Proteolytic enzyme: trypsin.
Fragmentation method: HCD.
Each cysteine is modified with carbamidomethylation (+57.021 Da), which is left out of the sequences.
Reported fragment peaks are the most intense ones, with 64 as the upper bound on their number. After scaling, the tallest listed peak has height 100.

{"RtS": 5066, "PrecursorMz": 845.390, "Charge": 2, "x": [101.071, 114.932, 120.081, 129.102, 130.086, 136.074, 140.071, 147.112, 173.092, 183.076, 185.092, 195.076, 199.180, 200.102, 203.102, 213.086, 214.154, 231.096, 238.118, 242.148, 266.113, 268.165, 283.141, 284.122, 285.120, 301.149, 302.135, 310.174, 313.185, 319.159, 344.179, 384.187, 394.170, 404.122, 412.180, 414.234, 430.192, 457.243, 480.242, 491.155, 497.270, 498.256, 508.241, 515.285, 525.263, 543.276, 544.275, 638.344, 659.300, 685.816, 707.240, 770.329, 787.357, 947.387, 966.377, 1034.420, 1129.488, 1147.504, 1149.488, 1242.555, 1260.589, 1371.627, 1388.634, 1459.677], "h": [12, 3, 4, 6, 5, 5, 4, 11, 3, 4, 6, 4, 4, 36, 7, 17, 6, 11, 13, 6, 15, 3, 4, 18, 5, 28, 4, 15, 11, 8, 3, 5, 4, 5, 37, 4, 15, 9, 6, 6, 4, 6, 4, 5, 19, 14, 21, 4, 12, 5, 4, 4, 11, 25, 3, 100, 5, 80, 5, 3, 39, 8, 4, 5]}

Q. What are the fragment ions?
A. [(1034.420, "y8"), (1147.504, "y9"), (1260.589, "y10"), (412.180, "b4-H2O"), (200.102, "AQ internal"), (301.149, "TAQ internal"), (947.387, "y7"), (544.275, "y4"), (525.263, "b5-H2O"), (284.122, "b3-H2O"), (213.086, "b2-H2O"), (310.174, "y2"), (430.192, "b4"), (543.276, "b5"), (659.300, "y5"), (101.071, "Q immonium"), (787.357, "y6"), (231.096, "b2"), (147.112, "y1"), (313.185, "AQL internal"), (457.243, "y3"), (1371.627, "y11-NH3"), (203.102, "a2"), (491.155, "SCQD internal"), (129.102, "y1-H2O"), (242.148, "QL internal"), (214.154, "QL-CO internal"), (130.086, "y1-NH3"), (136.074, "Y immonium"), (1459.677, "y12"), (685.816, "y11-H2O^2"), (404.122, "CQD internal"), (1129.488, "b10-NH3"), (1388.634, "y11"), (120.081, "F immonium"), (770.329, "y6-NH3"), (283.141, "TAQ-H2O internal"), (414.234, "TAQL internal"), (302.135, "b3"), (638.344, "b6-H2O"), (173.092, "TA internal")]

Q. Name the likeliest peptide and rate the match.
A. ETAQLLSCQDSFYK
P(correct): 99%

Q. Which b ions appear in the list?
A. b2, b3, b4 and b5.

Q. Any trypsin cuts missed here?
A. Missed cleavages: none.

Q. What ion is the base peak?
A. The ion at m/z 1034.420 is y8, corresponding to the last 8 residues (SCQDSFYK), charge 1+.